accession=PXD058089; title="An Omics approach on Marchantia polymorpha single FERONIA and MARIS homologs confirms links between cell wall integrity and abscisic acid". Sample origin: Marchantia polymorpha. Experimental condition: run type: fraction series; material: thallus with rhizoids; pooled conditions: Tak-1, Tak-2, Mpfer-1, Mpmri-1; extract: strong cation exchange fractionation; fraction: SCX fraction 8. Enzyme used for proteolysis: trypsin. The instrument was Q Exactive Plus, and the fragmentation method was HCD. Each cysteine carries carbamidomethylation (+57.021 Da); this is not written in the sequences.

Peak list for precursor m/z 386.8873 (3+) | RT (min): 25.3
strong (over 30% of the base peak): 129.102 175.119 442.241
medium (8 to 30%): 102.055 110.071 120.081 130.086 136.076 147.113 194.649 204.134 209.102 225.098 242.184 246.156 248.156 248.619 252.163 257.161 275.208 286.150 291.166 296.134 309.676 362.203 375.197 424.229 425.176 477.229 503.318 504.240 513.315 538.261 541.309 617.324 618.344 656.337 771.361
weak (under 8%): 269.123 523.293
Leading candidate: ERVGVDDLKK
Posterior probability: 99%
Not ruled out: n/a
Modified residues: none
Calculated mass: 1157.6404 Da
Precursor error: -0.3 ppm
Explained intensity: 58%
Backbone bonds with an ion: 7 of 9
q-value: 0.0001
Source protein: Mg-protoporphyrin IX chelatase (AXG93_93s1460, A0A176WSA2)
Measured neutral mass: 1157.640 Da
Order not fixed by the main ion series: E1-R2, V3-G4
Identified fragments: 102.055 (a_1) | 129.102 (y_1-H2O) | 130.086 (y_1-NH3) | 147.113 (y_1) | 194.649 (y_3++) | 242.184 (internal LK) | 252.163 (y_4++) | 269.123 (b_2-NH3) | 275.208 (y_2) | 286.150 (b_2) | 309.676 (y_5++) | 424.229 (b_4-H2O) | 442.241 (b_4) | 503.318 (y_4) | 513.315 (a_5) | 523.293 (b_5-H2O) | 541.309 (b_5) | 618.344 (y_5) | 656.337 (b_6) | 771.361 (b_7)